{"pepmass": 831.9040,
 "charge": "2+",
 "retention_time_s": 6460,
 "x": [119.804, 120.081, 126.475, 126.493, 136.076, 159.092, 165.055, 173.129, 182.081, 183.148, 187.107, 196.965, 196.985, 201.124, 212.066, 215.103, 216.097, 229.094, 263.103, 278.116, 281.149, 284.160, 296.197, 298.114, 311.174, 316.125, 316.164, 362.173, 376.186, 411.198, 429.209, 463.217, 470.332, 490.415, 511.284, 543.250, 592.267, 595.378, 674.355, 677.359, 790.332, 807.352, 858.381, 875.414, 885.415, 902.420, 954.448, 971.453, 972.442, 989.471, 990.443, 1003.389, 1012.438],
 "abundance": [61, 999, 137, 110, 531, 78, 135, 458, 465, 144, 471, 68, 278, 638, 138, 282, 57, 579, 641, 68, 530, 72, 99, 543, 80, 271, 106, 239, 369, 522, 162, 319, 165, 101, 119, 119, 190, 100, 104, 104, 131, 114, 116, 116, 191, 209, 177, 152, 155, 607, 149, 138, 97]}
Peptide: NNSLYNTLSIFDVY (99%)
Calculated mass: 1661.7937 Da; Precursor mass error: -0.2 ppm; Cleavages seen: 7 of 13; From protein: phosphoserine transaminase (SMACR_04494, A0A8S9A163); Protein's organism: Sordaria macrospora; Termini: one end was not made by the enzyme
Labelled peaks:
182.081	y1
281.149	y2
543.250	y4
229.094	b2
316.125	b3
429.209	b4
592.267	b5
212.066	b2-NH3
298.114	b3-H2O
411.198	b4-H2O
790.332	b7-NH3
989.471	b9-H2O
990.443	b9-NH3
173.129	internal-SL-CO
187.107	internal-DV-CO
201.124	internal-SL
215.103	internal-DV
216.097	internal-NT
263.103	internal-FD
278.116	internal-YN
362.173	internal-FDV
376.186	internal-IFD
463.217	internal-SIFD
120.081	immonium F
136.076	immonium Y

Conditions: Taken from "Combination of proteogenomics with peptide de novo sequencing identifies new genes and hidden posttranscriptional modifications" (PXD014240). The sample analysed here came from Sordaria macrospora. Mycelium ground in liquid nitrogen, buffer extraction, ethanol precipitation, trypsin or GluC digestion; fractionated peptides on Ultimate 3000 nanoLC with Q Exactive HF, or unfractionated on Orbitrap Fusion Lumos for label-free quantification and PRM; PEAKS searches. Sample details: strain: R19027 (wild type); genotype: wild type; genome: PRJNA391581; material: mycelium; time: 7 days; medium: BMM liquid medium; method: trypsin digestion, pH 8. Proteins were subjected to digestion with trypsin.